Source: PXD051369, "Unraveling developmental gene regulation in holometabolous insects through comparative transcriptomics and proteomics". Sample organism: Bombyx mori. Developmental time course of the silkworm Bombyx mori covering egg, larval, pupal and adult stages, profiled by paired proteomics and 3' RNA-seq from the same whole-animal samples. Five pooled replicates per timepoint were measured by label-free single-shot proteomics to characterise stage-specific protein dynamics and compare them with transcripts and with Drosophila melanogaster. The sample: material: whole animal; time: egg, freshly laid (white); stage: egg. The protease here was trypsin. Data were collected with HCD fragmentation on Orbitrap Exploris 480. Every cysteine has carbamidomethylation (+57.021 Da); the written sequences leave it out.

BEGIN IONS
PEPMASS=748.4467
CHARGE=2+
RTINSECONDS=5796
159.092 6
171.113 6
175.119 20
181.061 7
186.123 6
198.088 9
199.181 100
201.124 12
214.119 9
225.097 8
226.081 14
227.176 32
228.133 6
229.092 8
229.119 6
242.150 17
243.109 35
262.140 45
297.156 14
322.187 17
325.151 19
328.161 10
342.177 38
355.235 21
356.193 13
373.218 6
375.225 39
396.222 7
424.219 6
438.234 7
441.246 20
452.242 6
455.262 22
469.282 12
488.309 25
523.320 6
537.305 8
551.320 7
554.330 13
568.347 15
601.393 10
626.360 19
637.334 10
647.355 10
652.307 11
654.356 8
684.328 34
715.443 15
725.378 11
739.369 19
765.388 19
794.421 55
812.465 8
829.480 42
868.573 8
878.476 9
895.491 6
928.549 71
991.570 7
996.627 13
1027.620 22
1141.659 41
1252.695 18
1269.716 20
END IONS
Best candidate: IIQNVVNNLIIDK
Confidence: very high
Modified residues: none
Elemental formula: C67H118N18O20
Theoretical neutral mass: 1494.8770 Da
Error: +1.2 ppm
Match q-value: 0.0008
Precursor neutral mass: 1494.879 Da
Peptide ends: one end was not made by the enzyme
Residues whose order the peaks leave open: D12-K13
Assignments:
internal NV-28	186.123
a2	199.181
internal ID-28	201.124
internal NV	214.119
b2	227.176
internal NL	228.133
internal NN	229.092
internal ID	229.119
internal IQ	242.150
internal QN	243.109
y2	262.140
internal VNN	328.161
internal QNV	342.177
b3	355.235
internal IQN	356.193
y3	375.225
internal QNVV	441.246
internal IQNV	455.262
b4	469.282
y4	488.309
b5-17	551.320
b5	568.347
y5	601.393
y11-18^2+	626.360
y6	715.443
y7	829.480
b8-17	878.476
y8	928.549
y9	1027.620
y10	1141.659
y11-17	1252.695
y11	1269.716